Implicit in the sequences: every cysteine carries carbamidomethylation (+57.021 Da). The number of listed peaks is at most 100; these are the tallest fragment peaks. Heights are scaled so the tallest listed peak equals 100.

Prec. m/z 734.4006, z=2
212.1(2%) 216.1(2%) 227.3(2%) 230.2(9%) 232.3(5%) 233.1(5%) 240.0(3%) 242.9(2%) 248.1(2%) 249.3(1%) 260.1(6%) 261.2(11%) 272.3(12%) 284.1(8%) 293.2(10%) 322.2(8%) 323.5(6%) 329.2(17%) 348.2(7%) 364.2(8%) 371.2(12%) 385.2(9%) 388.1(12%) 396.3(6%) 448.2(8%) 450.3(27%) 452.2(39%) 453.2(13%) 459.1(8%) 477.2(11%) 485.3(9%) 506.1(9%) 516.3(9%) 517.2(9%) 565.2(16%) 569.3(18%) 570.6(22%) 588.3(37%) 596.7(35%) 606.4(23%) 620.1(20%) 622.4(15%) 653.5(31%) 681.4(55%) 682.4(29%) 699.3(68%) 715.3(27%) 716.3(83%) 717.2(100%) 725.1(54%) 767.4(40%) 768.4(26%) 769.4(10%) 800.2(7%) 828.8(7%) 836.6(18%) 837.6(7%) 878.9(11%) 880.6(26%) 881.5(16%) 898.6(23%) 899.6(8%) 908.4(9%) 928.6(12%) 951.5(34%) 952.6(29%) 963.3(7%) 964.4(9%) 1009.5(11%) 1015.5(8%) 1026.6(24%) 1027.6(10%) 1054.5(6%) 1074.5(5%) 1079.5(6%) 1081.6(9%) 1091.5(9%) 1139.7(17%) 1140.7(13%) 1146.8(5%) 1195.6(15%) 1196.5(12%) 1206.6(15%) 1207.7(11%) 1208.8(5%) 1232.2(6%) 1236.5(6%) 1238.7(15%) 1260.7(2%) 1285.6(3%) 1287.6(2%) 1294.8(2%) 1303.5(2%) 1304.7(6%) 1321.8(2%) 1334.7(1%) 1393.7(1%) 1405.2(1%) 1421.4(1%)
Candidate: TQVLQYLGDKFR - confident
Modified residues: none; Error: -1.0 ppm; Intensity explained: 25%; Cleavages seen: 8 of 11; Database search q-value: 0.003; Taxon: Saccharomyces cerevisiae; Neutral mass: 1466.787 Da
Ion assignments: 725.1: parent-H2O++ | 715.3: b6-H2O | 450.3: y3 | 880.6: y7-H2O | 1026.6: y8 | 898.6: y7 | 570.6: y9++ or b5 | 620.1: y10++ | 1139.7: y9 | 329.2: b3 | 565.2: y4 | 881.5: y7-H2O 13C | 622.4: y5 | 1238.7: y10 | 1140.7: y9 13C | 1027.6: y8 13C | 230.2: b2 | 322.2: y2 | 899.6: y7 13C | 1146.8: b10

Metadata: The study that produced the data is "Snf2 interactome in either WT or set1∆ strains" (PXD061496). The sample was sourced from Saccharomyces cerevisiae. The study asks whether the histone H3K4 methyltransferase complex SET1C/COMPASS interacts with and methylates the SWI/SNF remodeler subunit Snf2 in vivo. GFP-tagged Snf2 was affinity-purified with GFP nanobodies from wild-type and set1 deletion yeast strains (three biological replicates each, plus untagged controls), and co-purifying proteins and modifications were identified by LC-MS/MS. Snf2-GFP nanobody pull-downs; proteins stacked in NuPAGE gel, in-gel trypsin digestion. Experimental condition: material: Snf2-GFP affinity purification; extract: GFP nanobody pull-down, in-gel trypsin digest. The peptides come from proteins digested with trypsin. Analysis was carried out on Orbitrap Fusion. Fragment tolerance: 0.5 m/z.